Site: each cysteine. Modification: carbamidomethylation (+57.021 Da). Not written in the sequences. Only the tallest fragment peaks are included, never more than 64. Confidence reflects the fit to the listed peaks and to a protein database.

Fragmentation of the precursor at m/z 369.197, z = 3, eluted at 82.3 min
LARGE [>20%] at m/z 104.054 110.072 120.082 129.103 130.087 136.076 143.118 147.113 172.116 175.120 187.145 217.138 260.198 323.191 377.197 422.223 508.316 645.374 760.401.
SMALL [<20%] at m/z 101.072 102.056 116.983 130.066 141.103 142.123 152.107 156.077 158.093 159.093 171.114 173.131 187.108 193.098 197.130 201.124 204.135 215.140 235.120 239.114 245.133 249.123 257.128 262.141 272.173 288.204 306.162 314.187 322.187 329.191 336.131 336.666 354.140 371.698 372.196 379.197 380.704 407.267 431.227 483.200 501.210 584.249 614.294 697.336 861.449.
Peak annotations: 147.113 y1, 260.198 y2, 407.267 y3, 204.135 y3^2, 508.316 y4, 645.374 y5, 323.191 y5^2, 760.401 y6, 380.704 y6^2, 861.449 y7, 431.227 y7^2, 245.133 b2, 129.103 y1-H2O, 130.087 y1-NH3, 314.187 y5-H2O^2, 371.698 y6-H2O^2, 422.223 y7-H2O^2, 217.138 a2, 187.145 internal-LT-CO, 197.130 internal-LT-H2O, 215.140 internal-LT, 239.114 internal-HT, 249.123 internal-TF, 336.131 internal-TN[Deamidated]H-H2O, 354.140 internal-TN[Deamidated]H, 501.210 internal-N[Deamidated]HTF, 104.054 imm M, 110.072 imm H, 120.082 imm F
Potential peptides:
  MLTN[Deamidated]HTFIK, probability 0.99
Mods: deamidation on N4
Theoretical neutral mass: 1104.5638 Da
Intensity explained: 63%
Cleavages seen: 7 of 8
Protein: Dual specificity mitogen-activated protein kinase kinase 2 (MAP2K2, P36507)
Protein positions: 362-370
Species: Homo sapiens
Neutral mass: 1104.569 Da
Order not shown by the fragments: M1-L2

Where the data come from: This sample is of Homo sapiens origin. Recorded for this sample: material: colorectal tissue, microdissected cells (FFPE); clinical group: adenoma. Cleavage enzyme: trypsin. Spectra were acquired by HCD fragmentation.